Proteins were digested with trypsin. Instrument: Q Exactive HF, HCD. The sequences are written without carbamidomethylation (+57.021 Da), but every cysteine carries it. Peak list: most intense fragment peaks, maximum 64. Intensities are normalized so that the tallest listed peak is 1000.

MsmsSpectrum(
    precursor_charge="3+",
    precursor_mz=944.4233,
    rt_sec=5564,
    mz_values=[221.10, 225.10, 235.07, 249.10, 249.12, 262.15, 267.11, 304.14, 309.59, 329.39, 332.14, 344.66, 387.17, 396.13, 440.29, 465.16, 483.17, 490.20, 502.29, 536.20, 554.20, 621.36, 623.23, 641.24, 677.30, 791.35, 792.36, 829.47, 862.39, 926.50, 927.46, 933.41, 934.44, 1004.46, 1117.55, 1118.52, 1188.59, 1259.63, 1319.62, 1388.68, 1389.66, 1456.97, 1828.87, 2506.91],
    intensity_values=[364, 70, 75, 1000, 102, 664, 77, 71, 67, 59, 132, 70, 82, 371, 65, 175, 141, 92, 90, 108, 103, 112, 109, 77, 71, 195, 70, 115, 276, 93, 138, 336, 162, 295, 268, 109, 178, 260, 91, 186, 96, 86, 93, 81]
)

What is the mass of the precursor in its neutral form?
The expression (m/z − 1.00728) × 3 evaluates to 2830.248 Da.

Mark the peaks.
ion	m/z
a(2)	221.10
internal-SH	225.10
internal-M[+15.9949]S	235.07
b(2)	249.10
y(2)	262.15
internal-HE	267.11
b(3)-CH4SO	332.14
y(7)-H2O++	387.17
b(3)	396.13
b(4)-H2O	465.16
b(4)	483.17
b(5)-CH4SO	490.20
b(5)-H2O	536.20
b(5)	554.20
b(6)-H2O	623.23
b(6)	641.24
y(5)	677.30
y(7)	791.35
y(8)	862.39
y(19)++	927.46
y(9)	933.41
y(10)	1004.46
y(11)	1117.55
y(12)	1188.59
y(13)	1259.63

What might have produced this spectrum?
[-17.0265]-QHM[+15.9949]SASYSSGLASHEAALAAAGGHYDSR - 99%

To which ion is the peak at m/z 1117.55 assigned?
m/z: 1117.55 | Ion: y(11) | Description: the last 11 residues (LAAAGGHYDSR), charge 1+